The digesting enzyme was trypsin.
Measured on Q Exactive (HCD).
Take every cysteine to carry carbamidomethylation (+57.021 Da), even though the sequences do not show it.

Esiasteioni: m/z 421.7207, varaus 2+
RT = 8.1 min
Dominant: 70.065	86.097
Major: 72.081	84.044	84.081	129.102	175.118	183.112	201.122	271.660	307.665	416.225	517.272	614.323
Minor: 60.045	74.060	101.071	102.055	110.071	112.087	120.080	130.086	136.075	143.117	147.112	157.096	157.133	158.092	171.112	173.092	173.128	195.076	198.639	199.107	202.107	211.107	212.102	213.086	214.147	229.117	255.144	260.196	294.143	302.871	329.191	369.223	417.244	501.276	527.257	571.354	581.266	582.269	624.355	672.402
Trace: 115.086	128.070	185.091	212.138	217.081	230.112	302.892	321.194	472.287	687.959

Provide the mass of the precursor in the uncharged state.
(m/z − 1.00728) × 2 = 841.427 Da.

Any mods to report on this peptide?
No, there is none to report.

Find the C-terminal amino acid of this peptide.
That is arginine (R).

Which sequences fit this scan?
LDPTSGPR
Est. probability: 98%

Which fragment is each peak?
60.05 imm S
70.07 imm P
74.06 imm T
86.10 imm L/I
112.09 imm R-NH3
158.09 y1-NH3
171.11 internal PT-CO
175.12 y1
185.09 internal DP-CO
199.11 internal PT
201.12 a2
211.11 b2-H2O
213.09 internal DP
229.12 b2
255.14 y2-NH3
307.67 y6 2+
329.19 y3
416.23 y4
517.27 y5
614.32 y6

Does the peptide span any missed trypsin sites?
No missed sites.

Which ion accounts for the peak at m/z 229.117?
The peak at m/z 229.117 is the ion b2, which here means the first 2 residues (LD), charge 1+.